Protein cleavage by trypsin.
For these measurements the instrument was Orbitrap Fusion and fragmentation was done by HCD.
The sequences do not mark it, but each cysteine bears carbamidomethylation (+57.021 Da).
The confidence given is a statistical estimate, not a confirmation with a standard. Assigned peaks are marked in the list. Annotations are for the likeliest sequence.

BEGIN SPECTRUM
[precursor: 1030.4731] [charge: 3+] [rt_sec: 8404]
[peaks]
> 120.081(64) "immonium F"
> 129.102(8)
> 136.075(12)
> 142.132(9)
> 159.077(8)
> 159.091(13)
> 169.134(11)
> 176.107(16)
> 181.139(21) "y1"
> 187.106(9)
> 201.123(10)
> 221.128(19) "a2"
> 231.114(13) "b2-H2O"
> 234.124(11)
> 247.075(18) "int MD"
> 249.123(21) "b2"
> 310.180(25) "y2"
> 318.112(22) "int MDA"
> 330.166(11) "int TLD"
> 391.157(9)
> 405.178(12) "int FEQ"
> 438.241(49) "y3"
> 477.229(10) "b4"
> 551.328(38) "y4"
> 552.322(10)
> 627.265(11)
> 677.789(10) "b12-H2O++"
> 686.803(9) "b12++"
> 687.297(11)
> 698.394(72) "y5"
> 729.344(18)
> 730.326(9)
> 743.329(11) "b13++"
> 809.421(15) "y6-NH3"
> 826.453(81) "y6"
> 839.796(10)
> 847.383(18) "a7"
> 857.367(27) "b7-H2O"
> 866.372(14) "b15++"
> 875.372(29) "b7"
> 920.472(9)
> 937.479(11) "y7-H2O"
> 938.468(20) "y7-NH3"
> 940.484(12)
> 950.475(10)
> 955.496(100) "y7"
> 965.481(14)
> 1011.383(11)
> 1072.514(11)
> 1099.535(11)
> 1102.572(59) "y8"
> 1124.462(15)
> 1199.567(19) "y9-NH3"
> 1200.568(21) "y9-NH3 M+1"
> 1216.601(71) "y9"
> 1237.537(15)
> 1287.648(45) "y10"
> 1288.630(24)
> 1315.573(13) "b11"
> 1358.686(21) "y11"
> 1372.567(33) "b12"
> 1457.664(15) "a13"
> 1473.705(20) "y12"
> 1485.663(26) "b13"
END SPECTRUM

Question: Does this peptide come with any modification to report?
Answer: Yes. Mods: a heavy SILAC label on R26.

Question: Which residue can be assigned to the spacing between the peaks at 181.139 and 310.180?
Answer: The gap equals 129.041 and corresponds to glutamate (E), which has a residue mass of 129.043.

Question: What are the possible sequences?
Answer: FTLDCTHPVEDGIMDAANFEQFLQER[+6.0201]
Match confidence: very high, 99%
Close rivals: -